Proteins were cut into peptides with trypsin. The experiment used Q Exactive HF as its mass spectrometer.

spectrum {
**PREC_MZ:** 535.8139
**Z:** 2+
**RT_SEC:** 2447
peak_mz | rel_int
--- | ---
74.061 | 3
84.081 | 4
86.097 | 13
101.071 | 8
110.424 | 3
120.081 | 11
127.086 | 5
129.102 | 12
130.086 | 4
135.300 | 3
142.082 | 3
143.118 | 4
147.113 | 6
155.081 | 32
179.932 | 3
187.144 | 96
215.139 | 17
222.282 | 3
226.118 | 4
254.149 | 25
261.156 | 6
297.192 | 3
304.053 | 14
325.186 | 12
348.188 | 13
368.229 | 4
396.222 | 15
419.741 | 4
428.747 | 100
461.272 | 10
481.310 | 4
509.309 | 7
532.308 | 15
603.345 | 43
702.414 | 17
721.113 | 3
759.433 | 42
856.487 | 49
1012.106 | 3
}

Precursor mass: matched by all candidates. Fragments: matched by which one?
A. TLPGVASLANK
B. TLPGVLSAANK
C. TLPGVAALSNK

Candidate C: TLPGVAALSNK. Tally of matched b and y ions: 9 for A, 8 for B and 11 for C.

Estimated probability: 0.99
Annotation:
- 74.061: a1
- 84.081: imm(K-NH3)
- 86.097: imm(L/I)
- 127.086: PG-CO internal
- 129.102: y1-H2O
- 130.086: y1-NH3
- 147.113: y1
- 155.081: PG internal
- 187.144: a2
- 215.139: b2
- 254.149: PGV internal
- 261.156: y2
- 325.186: PGVA internal
- 348.188: y3
- 396.222: PGVAA internal
- 419.741: y9-H2O²⁺
- 428.747: y9²⁺
- 461.272: y4
- 509.309: PGVAAL internal
- 532.308: y5
- 603.345: y6
- 702.414: y7
- 759.433: y8
- 856.487: y9